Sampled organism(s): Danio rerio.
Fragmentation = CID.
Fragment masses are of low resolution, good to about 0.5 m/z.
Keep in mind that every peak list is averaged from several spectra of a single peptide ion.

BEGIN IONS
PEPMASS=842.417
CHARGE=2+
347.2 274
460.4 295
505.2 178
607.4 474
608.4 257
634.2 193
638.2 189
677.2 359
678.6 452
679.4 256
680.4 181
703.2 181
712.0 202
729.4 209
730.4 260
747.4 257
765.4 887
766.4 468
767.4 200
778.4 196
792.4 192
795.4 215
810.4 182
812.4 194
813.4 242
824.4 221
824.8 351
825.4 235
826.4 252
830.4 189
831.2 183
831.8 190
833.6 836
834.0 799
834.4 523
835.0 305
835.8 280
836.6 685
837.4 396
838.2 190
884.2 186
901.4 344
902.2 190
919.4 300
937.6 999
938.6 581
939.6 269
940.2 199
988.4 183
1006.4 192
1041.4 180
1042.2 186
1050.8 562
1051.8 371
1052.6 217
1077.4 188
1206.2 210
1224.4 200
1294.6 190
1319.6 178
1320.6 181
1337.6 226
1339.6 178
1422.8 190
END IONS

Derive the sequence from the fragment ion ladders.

For the precursor at m/z 842.417 in charge state 2+, the neutral mass is 1682.819 Da.

y series read C-terminus first; origin at water plus a proton (19.018):
y(n) 347.2: +328.2 = an unresolved gap
y(n) 460.4: +113.2 = L/I
y(n) 607.4: +147.0 = F
y(n) 678.6: +71.2 = A
y(n) 765.4: +86.8 = S
y(n) 836.6: +71.2 = A
y(n) 937.6: +101.0 = T
y(n) 1050.8: +113.2 = L/I
y(n) 1294.6: +243.8 = a gap (could be D + E, or F + P, or L/I + M, or M(+15.99) + P, in either order)
y(n) 1422.8: +128.2 = K/Q
Gap between the last y ion and the whole peptide (MH+): 261.0 = a gap (could be F + N, or M(+15.99) + N, in either order)

Take a proton (1.007) as the start and read the b series from the N-terminus:
b(n) 505.2: +504.2 = an unresolved gap
b(n) 634.2: +129.0 = E
b(n) 747.4: +113.2 = L/I
b(n) 919.4: +172.0 = a gap (could be A + T, or D + G, in either order)
b(n) 1006.4: +87.0 = S
b(n) 1077.4: +71.0 = A
b(n) 1224.4: +147.0 = F
b(n) 1337.6: +113.2 = L/I
Interval from the last b ion to the full peptide (MH+ less H2O): 328.2 = an unresolved gap

The complement of y 1294.6 lies 115.0 from b 505.2: D

These singly charged ions give only part of the sequence: [261.0 Da](K/Q)DELTASAFL[328.2 Da]. L stands for leucine or isoleucine, which have the same mass.

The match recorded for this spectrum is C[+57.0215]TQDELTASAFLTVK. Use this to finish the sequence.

- C[+57.0215]T: calculated 261.078, observed 261.0
- TVK: calculated 328.211, observed 328.2
Whole peptide: calculated 1682.819 Da, measured 1682.819.

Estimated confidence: high, 99%
Ions assigned: 347.2 is y3+ | 460.4 is y4+ | 607.4 is y5+ | 678.6 is y6+ | 765.4 is y7+ | 836.6 is y8+ | 937.6 is y9+ | 1050.8 is y10+ | 1294.6 is y12+ | 1422.8 is y13+ | 712.0 is y13++ | 505.2 is b4+ | 634.2 is b5+ | 747.4 is b6+ | 919.4 is b8+ | 1006.4 is b9+ | 1077.4 is b10+ | 1224.4 is b11+ | 1337.6 is b12+ | 729.4 is b6-H2O+ | 730.4 is b6-NH3+ | 830.4 is b7-H2O+ | 901.4 is b8-H2O+ | 988.4 is b9-H2O+ | 1319.6 is b12-H2O+ | 1320.6 is b12-NH3+ | 833.6 is precursor-H2O++ | 679.4 is y6+ M+1 | 766.4 is y7+ M+1 | 837.4 is y8+ M+1 | 938.6 is y9+ M+1 | 1051.8 is y10+ M+1